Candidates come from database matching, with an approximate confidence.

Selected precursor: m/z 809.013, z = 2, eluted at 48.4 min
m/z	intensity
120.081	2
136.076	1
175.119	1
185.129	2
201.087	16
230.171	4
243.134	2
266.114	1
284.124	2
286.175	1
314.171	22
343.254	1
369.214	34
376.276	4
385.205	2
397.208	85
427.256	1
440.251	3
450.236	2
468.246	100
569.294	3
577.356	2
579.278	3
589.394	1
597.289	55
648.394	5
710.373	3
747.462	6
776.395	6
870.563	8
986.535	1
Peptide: [+229.1629]-SFLAVPQGLVK[+229.1629] 0.90
Mods: a TMT 6/10/11-plex tag on the N-terminus and a TMT 6/10/11-plex tag on K11
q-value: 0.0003
Assignments: 870.563 y6; 747.462 b5; 648.394 b4; 230.171 cleaved tag; 376.276 y1; 120.081 Imm-F; 577.356 b3

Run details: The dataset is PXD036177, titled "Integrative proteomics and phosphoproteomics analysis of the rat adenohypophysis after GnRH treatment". The analysed material came from Rattus norvegicus. Sample details: material: adenohypophysis; multiplexed conditions: negative control and GnRH (gonadorelin) treated. Digestion enzyme: trypsin. Spectra were acquired by HCD fragmentation; the instrument was Q Exactive HF.